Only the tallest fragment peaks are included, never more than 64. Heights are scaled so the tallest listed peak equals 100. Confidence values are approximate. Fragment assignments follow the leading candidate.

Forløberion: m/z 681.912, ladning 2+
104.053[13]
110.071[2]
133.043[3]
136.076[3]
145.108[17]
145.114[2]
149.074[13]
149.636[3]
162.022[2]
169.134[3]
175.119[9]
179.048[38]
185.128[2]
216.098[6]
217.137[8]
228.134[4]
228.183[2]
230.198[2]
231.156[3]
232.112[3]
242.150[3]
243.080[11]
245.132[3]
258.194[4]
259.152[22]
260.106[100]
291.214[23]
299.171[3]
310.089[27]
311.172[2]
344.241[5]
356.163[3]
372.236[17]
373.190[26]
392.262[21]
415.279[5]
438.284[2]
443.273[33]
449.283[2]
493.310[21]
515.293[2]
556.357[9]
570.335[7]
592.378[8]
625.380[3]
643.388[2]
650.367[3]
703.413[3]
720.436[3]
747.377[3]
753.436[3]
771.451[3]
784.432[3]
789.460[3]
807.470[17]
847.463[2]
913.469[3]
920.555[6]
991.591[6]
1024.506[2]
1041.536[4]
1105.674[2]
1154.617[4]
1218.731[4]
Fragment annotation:
443.273 → b3
291.214 → y1
259.152 → b1
493.310 → y3
392.262 → y2
372.236 → b2
807.470 → y6
145.108 → cleaved tag
556.357 → b4
592.378 → y4
991.591 → y8
920.555 → y7
415.279 → a3
344.241 → a2
625.380 → b5-18
771.451 → b6
703.413 → y5-17
231.156 → a1
753.436 → b6-18
720.436 → y5
789.460 → y6-18
643.388 → b5
Hits:
* [+144.1021]-NLAISQVTTK[+144.1021] 0.99
PTMs: an iTRAQ 4-plex tag on the N-terminus and an iTRAQ 4-plex tag on K10
Explained intensity: 40%
Bond coverage: 9 of 9
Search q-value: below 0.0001
Protein match: Beta-1,4 N-acetylgalactosaminyltransferase 2 (B4galnt2, Q09199)
Protein's organism: Mus musculus
Residues the ladder does not order: none

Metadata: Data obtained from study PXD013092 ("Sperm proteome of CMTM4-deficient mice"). The sample under study is from Mus musculus. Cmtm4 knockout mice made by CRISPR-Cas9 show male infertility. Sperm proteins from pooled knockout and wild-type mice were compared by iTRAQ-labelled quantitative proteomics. Digestion was done with trypsin. The data come from Q Exactive.